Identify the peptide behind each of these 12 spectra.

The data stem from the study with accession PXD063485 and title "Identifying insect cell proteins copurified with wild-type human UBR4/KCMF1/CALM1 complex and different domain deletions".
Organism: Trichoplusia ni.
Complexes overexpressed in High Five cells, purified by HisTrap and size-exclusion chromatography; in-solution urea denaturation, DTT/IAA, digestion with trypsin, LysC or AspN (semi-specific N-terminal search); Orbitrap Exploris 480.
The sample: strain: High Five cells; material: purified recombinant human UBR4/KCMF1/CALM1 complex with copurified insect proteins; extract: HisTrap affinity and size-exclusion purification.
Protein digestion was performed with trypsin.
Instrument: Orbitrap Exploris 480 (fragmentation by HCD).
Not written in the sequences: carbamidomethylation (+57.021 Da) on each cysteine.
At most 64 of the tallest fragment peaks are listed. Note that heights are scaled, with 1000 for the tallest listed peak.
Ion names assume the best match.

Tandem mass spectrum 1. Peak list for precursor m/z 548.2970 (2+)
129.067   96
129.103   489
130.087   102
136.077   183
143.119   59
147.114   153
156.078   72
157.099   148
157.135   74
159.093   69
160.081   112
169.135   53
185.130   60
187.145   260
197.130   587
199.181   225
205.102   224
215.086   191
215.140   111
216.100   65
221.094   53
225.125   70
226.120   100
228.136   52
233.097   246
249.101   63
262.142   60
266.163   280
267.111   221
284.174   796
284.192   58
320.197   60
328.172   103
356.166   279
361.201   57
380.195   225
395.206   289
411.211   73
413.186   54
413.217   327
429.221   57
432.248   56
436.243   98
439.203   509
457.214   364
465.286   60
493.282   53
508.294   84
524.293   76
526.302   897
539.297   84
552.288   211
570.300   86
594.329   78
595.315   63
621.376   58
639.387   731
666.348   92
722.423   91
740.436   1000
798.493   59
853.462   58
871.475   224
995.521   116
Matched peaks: 147.11 (y1 +K), 284.17 (y2 +H), 413.22 (y3 +E), 526.30 (y4 +I), 639.39 (y5 +I), 320.20 (y5²⁺), 740.44 (y6 +T), 871.48 (y7 +M), 436.24 (y7²⁺), 225.13 (b2 +(pyro)-QI), 356.17 (b3 +M), 457.21 (b4 +T), 570.30 (b5 +I), 129.10 (y1-H2O), 130.09 (y1-NH3), 266.16 (y2-H2O), 395.21 (y3-H2O), 508.29 (y4-H2O), 621.38 (y5-H2O), 722.42 (y6-H2O), 853.46 (y7-H2O), 439.20 (b4-H2O), 552.29 (b5-H2O), 197.13 (a2), 328.17 (a3), 429.22 (a4), 539.30 (p-H2O²⁺), 187.15 (int(TI-CO)), 205.10 (int(MT-CO)), 215.09 (int(MT-H2O)), 215.14 (int(TI)), 233.10 (int(MT)), 249.10 (int(EH-H2O)), 267.11 (int(EH)), 380.20 (int(IEH)), 493.28 (int(IIEH))
Peptide matches:
1. (pyro)-QIMTIIEHK | 99%
Bond coverage: 7 of 8
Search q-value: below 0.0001
From protein: Caprin homolog (LOC113508429, A0A7E5X247)
Protein positions: 25-33
Organism: Trichoplusia ni
Neutral mass: 1094.579 Da

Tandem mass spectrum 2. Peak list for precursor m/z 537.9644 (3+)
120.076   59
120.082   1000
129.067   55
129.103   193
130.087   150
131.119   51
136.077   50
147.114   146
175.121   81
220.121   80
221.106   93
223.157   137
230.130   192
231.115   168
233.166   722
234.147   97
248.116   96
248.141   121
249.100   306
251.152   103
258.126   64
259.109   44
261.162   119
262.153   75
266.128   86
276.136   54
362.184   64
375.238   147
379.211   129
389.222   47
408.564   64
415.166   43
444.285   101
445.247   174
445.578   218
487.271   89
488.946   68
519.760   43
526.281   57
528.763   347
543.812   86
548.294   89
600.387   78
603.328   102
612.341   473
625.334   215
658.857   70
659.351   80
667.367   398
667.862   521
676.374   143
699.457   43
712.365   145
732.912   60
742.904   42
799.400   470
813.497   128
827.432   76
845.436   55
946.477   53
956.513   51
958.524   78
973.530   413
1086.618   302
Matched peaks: 147.11 (y1 +K), 234.15 (y2 +S), 444.29 (y4 +PL), 600.39 (y5 +R), 699.46 (y6 +V), 813.50 (y7 +N), 973.53 (y8 +C), 487.27 (y8²⁺), 1086.62 (y9 +I), 543.81 (y9²⁺), 612.34 (y10²⁺ +H), 408.56 (y10³⁺), 676.37 (y11²⁺ +Q), 732.91 (y12²⁺ +I), 488.95 (y12³⁺), 261.16 (b2 +FI), 389.22 (b3 +Q), 526.28 (b4 +H), 799.40 (b6 +IC), 129.10 (y1-H2O), 130.09 (y1-NH3), 956.51 (y8-NH3), 667.37 (y11-H2O²⁺), 667.86 (y11-NH3²⁺), 233.17 (a2), 223.16 (int(HI-CO)), 251.15 (int(HI)), 266.13 (int(QH)), 379.21 (int(IQH)), 120.08 (F immonium)
Peptide matches:
1. FIQHICNVRPLSK | 99%
Bond coverage: 11 of 12
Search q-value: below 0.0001
From protein: Conserved oligomeric Golgi complex subunit 5 (LOC113493798, A0A7E5VH32)
Protein positions: 592-604
Organism: Trichoplusia ni
Neutral mass: 1610.871 Da

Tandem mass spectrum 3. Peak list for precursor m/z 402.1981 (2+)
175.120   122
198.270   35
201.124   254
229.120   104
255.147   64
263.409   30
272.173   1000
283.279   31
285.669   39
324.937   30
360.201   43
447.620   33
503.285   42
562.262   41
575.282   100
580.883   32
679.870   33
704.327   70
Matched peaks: 175.12 (y1 +R), 272.17 (y2 +P), 575.28 (y5 +STD), 704.33 (y6 +E), 229.12 (b2 +VE), 255.15 (y2-NH3), 201.12 (a2)
Peptide matches:
1. VESTDPR | 98%
Bond coverage: 4 of 6
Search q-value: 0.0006
From protein: Protein 4.1 homolog isoform X1 (LOC113494423, A0A7E5VJS5)
Protein positions: 1273-1279
Organism: Trichoplusia ni
Neutral mass: 802.382 Da

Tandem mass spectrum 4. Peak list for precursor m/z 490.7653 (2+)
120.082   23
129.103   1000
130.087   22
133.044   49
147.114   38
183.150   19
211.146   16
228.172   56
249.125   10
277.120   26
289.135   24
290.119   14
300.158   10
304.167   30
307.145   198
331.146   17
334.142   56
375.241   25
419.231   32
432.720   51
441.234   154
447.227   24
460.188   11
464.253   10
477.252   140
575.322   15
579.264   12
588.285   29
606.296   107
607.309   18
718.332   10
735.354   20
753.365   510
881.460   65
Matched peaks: 147.11 (y1 +K), 307.15 (y2 +C), 477.25 (y4 +GL), 606.30 (y5 +E), 753.37 (y6 +F), 881.46 (y7 +K), 441.23 (y7²⁺), 228.17 (b2 +VK), 375.24 (b3 +F), 129.10 (y1-H2O), 130.09 (y1-NH3), 289.14 (y2-H2O), 290.12 (y2-NH3), 588.29 (y5-H2O), 735.35 (y6-H2O), 432.72 (y7-NH3²⁺), 211.15 (b2-NH3), 249.13 (int(FE-CO)), 277.12 (int(FE)), 300.16 (int(EGL)), 331.15 (int(GLC)), 334.14 (int(FEG)), 447.23 (int(FEGL)), 460.19 (int(EGLC)), 120.08 (F immonium), 133.04 (C(cam) immonium)
Peptide matches:
1. VKFEGLCK | 99%
Bond coverage: 6 of 7
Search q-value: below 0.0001
From protein: Heat shock protein 83 (LOC113496266, A0A7E5VSK5)
Protein positions: 557-564
Organism: Trichoplusia ni
Neutral mass: 979.516 Da

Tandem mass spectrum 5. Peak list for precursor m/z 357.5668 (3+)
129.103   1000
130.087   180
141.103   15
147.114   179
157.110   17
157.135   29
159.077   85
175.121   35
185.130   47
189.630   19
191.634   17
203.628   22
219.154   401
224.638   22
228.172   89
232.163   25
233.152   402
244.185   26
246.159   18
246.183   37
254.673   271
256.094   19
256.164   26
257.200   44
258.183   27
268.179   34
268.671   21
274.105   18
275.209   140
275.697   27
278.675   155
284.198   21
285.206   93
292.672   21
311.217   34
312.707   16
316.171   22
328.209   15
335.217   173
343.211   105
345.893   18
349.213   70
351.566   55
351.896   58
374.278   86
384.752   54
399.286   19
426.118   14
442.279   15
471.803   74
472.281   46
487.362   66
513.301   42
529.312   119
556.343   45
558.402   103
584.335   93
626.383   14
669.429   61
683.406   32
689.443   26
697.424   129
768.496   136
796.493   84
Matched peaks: 147.11 (y1 +K), 275.21 (y2 +K), 374.28 (y3 +V), 487.36 (y4 +L), 244.19 (y4²⁺), 558.40 (y5 +A), 689.44 (y6 +M), 285.21 (b2 +RK), 191.63 (b3²⁺ +P), 513.30 (b4 +M), 584.34 (b5 +A), 292.67 (b5²⁺), 697.42 (b6 +L), 349.21 (b6²⁺), 796.49 (b7 +V), 129.10 (y1-H2O), 130.09 (y1-NH3), 257.20 (y2-H2O), 258.18 (y2-NH3), 268.18 (b2-NH3), 556.34 (a5), 669.43 (a6), 768.50 (a7), 351.57 (p-H2O³⁺), 351.90 (p-NH3³⁺), 284.20 (int(ALV)), 316.17 (int(MAL))
Peptide matches:
1. RKPMALVKK | 99%
Bond coverage: 7 of 8
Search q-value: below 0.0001
From protein: 40S ribosomal protein S15 (LOC113503424, A0A7E5WKH2)
Protein positions: 53-61
Organism: Trichoplusia ni
Neutral mass: 1069.679 Da

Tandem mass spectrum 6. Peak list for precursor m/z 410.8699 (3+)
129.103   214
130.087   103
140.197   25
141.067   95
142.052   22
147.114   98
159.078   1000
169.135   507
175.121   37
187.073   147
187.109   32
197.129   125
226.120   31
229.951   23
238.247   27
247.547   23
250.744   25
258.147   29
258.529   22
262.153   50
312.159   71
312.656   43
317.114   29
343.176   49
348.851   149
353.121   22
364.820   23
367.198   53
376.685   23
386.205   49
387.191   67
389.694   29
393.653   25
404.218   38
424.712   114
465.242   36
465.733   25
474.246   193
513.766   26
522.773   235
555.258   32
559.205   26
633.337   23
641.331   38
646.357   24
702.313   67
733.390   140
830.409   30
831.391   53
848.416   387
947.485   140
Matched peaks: 147.11 (y1 +K), 404.22 (y3 +QE), 646.36 (y5 +NK), 733.39 (y6 +S), 367.20 (y6²⁺), 848.42 (y7 +D), 424.71 (y7²⁺), 947.49 (y8 +V), 474.25 (y8²⁺), 522.77 (y9²⁺ +P), 348.85 (y9³⁺), 187.07 (b2 +DA), 129.10 (y1-H2O), 130.09 (y1-NH3), 258.15 (y2-H2O), 386.21 (y3-H2O), 387.19 (y3-NH3), 830.41 (y7-H2O), 831.39 (y7-NH3), 465.24 (y8-H2O²⁺), 465.73 (y8-NH3²⁺), 513.77 (y9-H2O²⁺), 159.08 (a2), 169.14 (int(PV-CO)), 197.13 (int(PV)), 312.16 (int(PVD)), 317.11 (int(DSN)), 641.33 (int(PVDSNK))
Peptide matches:
1. DAPVDSNKQEK | 99%
Bond coverage: 7 of 10
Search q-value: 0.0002
From protein: BAG domain-containing protein Samui isoform X1 (LOC113494748, A0A7E5VL35)
Protein positions: 614-624
Organism: Trichoplusia ni
Neutral mass: 1229.588 Da

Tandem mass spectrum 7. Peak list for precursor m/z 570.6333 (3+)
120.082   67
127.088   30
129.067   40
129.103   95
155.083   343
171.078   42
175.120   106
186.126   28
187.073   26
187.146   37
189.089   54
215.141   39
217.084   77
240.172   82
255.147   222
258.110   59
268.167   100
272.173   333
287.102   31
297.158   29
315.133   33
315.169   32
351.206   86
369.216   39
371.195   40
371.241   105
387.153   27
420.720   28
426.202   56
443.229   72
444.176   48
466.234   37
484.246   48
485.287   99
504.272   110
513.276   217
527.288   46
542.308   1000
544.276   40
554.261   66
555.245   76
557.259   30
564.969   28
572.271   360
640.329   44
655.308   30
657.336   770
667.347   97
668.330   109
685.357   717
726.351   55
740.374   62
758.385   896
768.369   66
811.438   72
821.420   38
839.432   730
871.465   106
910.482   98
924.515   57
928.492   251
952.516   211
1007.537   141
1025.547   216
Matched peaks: 175.12 (y1 +R), 272.17 (y2 +P), 371.24 (y3 +V), 485.29 (y4 +N), 542.31 (y5 +G), 657.34 (y6 +D), 758.39 (y7 +T), 871.47 (y8 +L), 928.49 (y9 +G), 1025.55 (y10 +P), 513.28 (y10²⁺), 186.13 (b2 +KG), 315.17 (b3 +E), 443.23 (b4 +Q), 572.27 (b5 +E), 685.36 (b6 +I), 839.43 (b8 +PG), 952.52 (b9 +L), 527.29 (b10²⁺ +T), 255.15 (y2-NH3), 740.37 (y7-H2O), 910.48 (y9-H2O), 1007.54 (y10-H2O), 504.27 (y10-H2O²⁺), 297.16 (b3-H2O), 426.20 (b4-NH3), 554.26 (b5-H2O), 555.25 (b5-NH3), 667.35 (b6-H2O), 668.33 (b6-NH3), 821.42 (b8-H2O), 544.28 (a5), 811.44 (a8), 924.52 (a9), 127.09 (int(PG-CO)), 155.08 (int(PG)), 187.07 (int(GE)), 187.15 (int(LT-CO)), 189.09 (int(TD-CO)), 215.14 (int(LT)), 217.08 (int(TD)), 258.11 (int(EQ)), 268.17 (int(IPG)), 287.10 (int(DGN)), 315.13 (int(GEQ)), 369.22 (int(PGLT)), 371.20 (int(QEI)), 387.15 (int(EQE)), 444.18 (int(GEQE)), 484.25 (int(PGLTD))
Peptide matches:
1. KGEQEIPGLTDGNVPR | 99%
Bond coverage: 14 of 15
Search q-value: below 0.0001
From protein: 40S ribosomal protein S6 (LOC113503306, A0A7E5WJQ8)
Protein positions: 116-131
Organism: Trichoplusia ni
Neutral mass: 1708.878 Da

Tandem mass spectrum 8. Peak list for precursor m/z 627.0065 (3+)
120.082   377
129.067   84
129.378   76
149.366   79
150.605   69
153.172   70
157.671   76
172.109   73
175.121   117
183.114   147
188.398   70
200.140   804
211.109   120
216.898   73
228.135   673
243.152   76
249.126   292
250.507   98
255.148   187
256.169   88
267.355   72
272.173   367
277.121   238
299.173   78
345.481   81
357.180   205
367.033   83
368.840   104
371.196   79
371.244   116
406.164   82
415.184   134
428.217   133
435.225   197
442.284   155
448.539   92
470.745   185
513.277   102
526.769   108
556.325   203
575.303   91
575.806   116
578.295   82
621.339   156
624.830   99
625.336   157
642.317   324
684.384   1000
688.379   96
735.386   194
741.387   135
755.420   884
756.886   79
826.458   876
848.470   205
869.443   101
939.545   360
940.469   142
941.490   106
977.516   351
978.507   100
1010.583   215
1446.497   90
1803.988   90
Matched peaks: 175.12 (y1 +R), 272.17 (y2 +P), 371.24 (y3 +V), 442.28 (y4 +A), 556.33 (y5 +N), 684.38 (y7 +GA), 755.42 (y8 +A), 826.46 (y9 +A), 939.55 (y10 +L), 1010.58 (y11 +A), 228.14 (b2 +NL), 357.18 (b3 +E), 428.22 (b4 +A), 642.32 (b6 +VD), 741.39 (b7 +V), 869.44 (b8 +Q), 255.15 (y2-NH3), 211.11 (b2-NH3), 200.14 (a2), 621.34 (p-NH3³⁺), 129.07 (int(AG)), 256.17 (int(ALA)), 299.17 (int(VQA)), 415.18 (int(EAVD))
Peptide matches:
1. NLEAVDVQALAAGANAVPR | 99%
Bond coverage: 15 of 18
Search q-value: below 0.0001
From protein: Vesicle-fusing ATPase (LOC113502529, A0A7E5WHV4)
Protein positions: 152-170
Organism: Trichoplusia ni
Neutral mass: 1877.998 Da

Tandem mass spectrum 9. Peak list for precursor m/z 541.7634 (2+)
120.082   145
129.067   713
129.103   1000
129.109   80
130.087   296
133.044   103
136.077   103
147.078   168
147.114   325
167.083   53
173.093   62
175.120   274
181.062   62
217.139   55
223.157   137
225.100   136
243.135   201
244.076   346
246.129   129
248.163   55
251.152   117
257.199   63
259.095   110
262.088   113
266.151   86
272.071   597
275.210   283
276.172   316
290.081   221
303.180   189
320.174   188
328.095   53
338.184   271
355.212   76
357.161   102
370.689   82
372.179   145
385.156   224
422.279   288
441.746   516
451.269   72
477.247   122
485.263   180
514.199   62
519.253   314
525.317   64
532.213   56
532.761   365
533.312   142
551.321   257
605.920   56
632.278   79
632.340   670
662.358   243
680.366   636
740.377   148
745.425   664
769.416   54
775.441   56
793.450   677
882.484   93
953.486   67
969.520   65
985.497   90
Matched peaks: 147.11 (y1 +K), 275.21 (y2 +K), 422.28 (y3 +F), 551.32 (y4 +E), 680.37 (y5 +E), 793.45 (y6 +L), 953.49 (y7 +C), 477.25 (y7²⁺), 290.08 (b2 +EC), 532.21 (b4 +LE), 129.10 (y1-H2O), 130.09 (y1-NH3), 257.20 (y2-H2O), 533.31 (y4-H2O), 662.36 (y5-H2O), 775.44 (y6-H2O), 272.07 (b2-H2O), 385.16 (b3-H2O), 514.20 (b4-H2O), 262.09 (a2), 532.76 (p-H2O²⁺), 372.18 (int(LEE)), 120.08 (F immonium), 133.04 (C(cam) immonium)
Peptide matches:
1. ECLEEFKK | 99%
Bond coverage: 7 of 7
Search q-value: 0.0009
Neutral mass: 1081.512 Da

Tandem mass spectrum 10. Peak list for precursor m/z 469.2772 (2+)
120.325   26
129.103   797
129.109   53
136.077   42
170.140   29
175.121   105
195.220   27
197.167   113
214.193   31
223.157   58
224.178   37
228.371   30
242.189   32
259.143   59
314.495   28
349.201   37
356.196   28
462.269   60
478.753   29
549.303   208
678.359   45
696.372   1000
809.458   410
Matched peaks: 175.12 (y1 +R), 462.27 (y4 +SVT), 549.30 (y5 +S), 696.37 (y6 +F), 809.46 (y7 +I), 242.19 (b2 +KI), 259.14 (y2-NH3), 678.36 (y6-H2O), 224.18 (b2-H2O), 214.19 (a2)
Peptide matches:
1. KIFSSVTR | 99%
Bond coverage: 5 of 7
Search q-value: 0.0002
From protein: Uncharacterized protein LOC113496134 (LOC113496134, A0A7E5VRY9)
Protein positions: 178-185
Organism: Trichoplusia ni
Neutral mass: 936.540 Da

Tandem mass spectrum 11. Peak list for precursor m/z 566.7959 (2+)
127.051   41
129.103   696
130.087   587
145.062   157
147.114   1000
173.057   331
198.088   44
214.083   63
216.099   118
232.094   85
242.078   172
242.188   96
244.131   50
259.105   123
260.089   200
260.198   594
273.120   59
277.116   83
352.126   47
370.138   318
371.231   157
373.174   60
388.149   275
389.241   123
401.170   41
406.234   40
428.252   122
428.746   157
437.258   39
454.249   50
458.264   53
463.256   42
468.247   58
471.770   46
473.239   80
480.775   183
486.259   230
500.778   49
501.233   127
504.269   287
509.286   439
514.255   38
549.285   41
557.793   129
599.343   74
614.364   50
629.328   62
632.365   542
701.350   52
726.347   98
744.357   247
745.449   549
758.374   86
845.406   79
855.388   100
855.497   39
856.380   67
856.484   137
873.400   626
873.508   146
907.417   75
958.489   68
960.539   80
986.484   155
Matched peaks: 147.11 (y1 +K), 260.20 (y2 +I), 389.24 (y3 +E), 504.27 (y4 +D), 632.37 (y5 +K), 745.45 (y6 +I), 873.51 (y7 +Q), 437.26 (y7²⁺), 960.54 (y8 +S), 480.78 (y8²⁺), 509.29 (y9²⁺ +G), 173.06 (b2 +DG), 260.09 (b3 +S), 388.15 (b4 +Q), 501.23 (b5 +I), 629.33 (b6 +K), 744.36 (b7 +D), 873.40 (b8 +E), 986.48 (b9 +I), 129.10 (y1-H2O), 130.09 (y1-NH3), 242.19 (y2-H2O), 371.23 (y3-H2O), 486.26 (y4-H2O), 855.50 (y7-H2O), 856.48 (y7-NH3), 428.25 (y7-H2O²⁺), 428.75 (y7-NH3²⁺), 471.77 (y8-H2O²⁺), 242.08 (b3-H2O), 370.14 (b4-H2O), 726.35 (b7-H2O), 855.39 (b8-H2O), 856.38 (b8-NH3), 145.06 (a2), 232.09 (a3), 473.24 (a5), 845.41 (a8), 958.49 (a9), 557.79 (p-H2O²⁺), 198.09 (int(SQ-H2O)), 216.10 (int(SQ)), 244.13 (int(KD)), 273.12 (int(GSQ)), 373.17 (int(KDE))
Peptide matches:
1. DGSQIKDEIK | 99%
Bond coverage: 9 of 9
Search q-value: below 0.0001
Neutral mass: 1131.577 Da

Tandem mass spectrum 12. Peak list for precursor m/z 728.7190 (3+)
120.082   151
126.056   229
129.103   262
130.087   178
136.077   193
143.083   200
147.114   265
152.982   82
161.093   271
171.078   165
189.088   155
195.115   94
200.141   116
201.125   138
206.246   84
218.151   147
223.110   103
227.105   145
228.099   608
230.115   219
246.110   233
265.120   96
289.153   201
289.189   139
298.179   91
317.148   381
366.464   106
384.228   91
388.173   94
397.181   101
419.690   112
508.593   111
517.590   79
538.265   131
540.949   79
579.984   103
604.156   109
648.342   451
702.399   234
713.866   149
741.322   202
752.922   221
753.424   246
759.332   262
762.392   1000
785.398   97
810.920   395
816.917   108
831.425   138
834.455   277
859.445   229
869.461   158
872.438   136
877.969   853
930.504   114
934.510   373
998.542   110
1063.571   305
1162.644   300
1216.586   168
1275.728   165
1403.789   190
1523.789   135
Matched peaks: 147.11 (y1 +K), 218.15 (y2 +A), 289.19 (y3 +A), 1063.57 (y10), 1162.64 (y11 +V), 1275.73 (y12 +I), 1403.79 (y14 +GA), 702.40 (y14²⁺), 752.92 (y15²⁺ +T), 834.46 (y16²⁺ +Y), 877.97 (y17²⁺ +S), 934.51 (y18²⁺ +L), 998.54 (y20²⁺ +GA), 189.09 (b2 +ST), 246.11 (b3 +G), 317.15 (b4 +A), 129.10 (y1-H2O), 130.09 (y1-NH3), 200.14 (y2-H2O), 201.13 (y2-NH3), 762.39 (y7-NH3), 869.46 (y17-NH3²⁺), 171.08 (b2-H2O), 228.10 (b3-H2O), 161.09 (a2), 289.15 (a4), 143.08 (int(AA)), 230.12 (int(TGA)), 265.12 (int(YT)), 120.08 (F immonium), 136.08 (Y immonium), 753.42 (y15²⁺ isotope)
Peptide matches:
1. STGALSYTGAIVGARQNTFAAK | 99%
Bond coverage: 13 of 21
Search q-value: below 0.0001
From protein: Ankyrin repeat domain-containing protein 17 isoform X1 (LOC113496677, A0A7E5VUF2)
Protein positions: 2090-2111
Organism: Trichoplusia ni
Neutral mass: 2183.135 Da